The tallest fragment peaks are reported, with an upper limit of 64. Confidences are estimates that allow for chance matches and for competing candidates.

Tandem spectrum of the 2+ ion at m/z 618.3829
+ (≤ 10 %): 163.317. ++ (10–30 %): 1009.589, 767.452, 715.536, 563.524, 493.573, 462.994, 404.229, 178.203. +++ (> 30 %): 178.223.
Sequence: ILK(+114.04)HILTQR
Probability: 0.90
Mods: a diglycine remnant of ubiquitin on K3
Calculated monoisotopic mass: 1234.7510 Da
Explained intensity: 22%
Bonds covered: 3 of 8
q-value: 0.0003
Source protein: DNA polymerase alpha subunit B (POLA2, Q14181)
Residues: 498-506
Protein's organism: Homo sapiens
Order taken from the database: H4-L6, T7-R9
Peaks accounted for:
404.23 → y3
767.45 → y6
1009.59 → y7

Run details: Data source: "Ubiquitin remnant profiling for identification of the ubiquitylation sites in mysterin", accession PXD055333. The material is from Homo sapiens. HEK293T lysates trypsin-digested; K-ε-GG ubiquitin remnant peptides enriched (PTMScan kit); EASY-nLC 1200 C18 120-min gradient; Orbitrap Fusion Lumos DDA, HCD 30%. Sample details: strain: HEK293T; material: cells; genotype: mysterin RING finger mutant (H4014N) overexpression; extract: K-ε-GG ubiquitin remnant peptide enrichment. The digesting enzyme was trypsin. The fragmentation method was HCD, and the measurements were made on Orbitrap Fusion Lumos.